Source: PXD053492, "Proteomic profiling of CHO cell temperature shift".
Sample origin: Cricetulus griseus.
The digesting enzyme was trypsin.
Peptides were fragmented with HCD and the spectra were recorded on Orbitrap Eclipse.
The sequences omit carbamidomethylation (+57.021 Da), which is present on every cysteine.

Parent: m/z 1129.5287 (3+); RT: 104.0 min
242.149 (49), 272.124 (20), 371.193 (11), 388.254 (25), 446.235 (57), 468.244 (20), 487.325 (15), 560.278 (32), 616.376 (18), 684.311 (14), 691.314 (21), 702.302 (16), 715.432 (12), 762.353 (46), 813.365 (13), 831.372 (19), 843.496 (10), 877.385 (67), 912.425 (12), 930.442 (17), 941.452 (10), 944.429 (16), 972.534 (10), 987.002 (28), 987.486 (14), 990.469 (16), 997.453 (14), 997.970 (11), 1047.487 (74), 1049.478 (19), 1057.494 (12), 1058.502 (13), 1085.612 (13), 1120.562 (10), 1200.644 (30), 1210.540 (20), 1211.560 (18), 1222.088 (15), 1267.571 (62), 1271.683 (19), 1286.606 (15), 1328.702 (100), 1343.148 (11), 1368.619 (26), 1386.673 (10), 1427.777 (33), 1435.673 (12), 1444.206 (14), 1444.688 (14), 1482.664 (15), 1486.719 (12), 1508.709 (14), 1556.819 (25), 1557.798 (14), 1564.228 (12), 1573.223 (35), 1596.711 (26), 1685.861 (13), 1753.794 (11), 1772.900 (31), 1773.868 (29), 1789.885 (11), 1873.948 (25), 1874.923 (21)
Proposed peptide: LQEESDLELAKETFGVN(deam)NTGYGIDAMNPSSR
Est. probability: 85%
Could also be: LQEESDLELAKETFGVNN(deam)TGYGIDAMNPSSR (5%)
Mods: deamidation on N17; Elemental formula: C143H224N38O55S; Error: +0.7 ppm; Backbone bonds with an ion: 20 of 30; Protein's organism: Cricetulus griseus; Neutral mass: 3385.564 Da
Matched peaks (best match): 446.235 is y_4+, 560.278 is y_5+, 691.314 is y_6+, 762.353 is y_7+, 877.385 is y_8+, 990.469 is y_9+, 1047.487 is y_10+, 1210.540 is y_11+, 1267.571 is y_12+, 1368.619 is y_13+, 1482.664 is y_14+, 1753.794 is y_17+, 1222.088 is y_23++, 1286.606 is y_24++, 1343.148 is y_25++, 1508.709 is y_28++, 1573.223 is y_29++, 242.149 is b_2+, 371.193 is b_3+, 702.302 is b_6+, 944.429 is b_8+, 1057.494 is b_9+, 1486.719 is b_13+, 1789.885 is b_16+, 272.124 is y_5-NH3++, 1435.673 is y_27-NH3++, 1564.228 is y_29-H2O++, 1058.502 is b_9+ isotope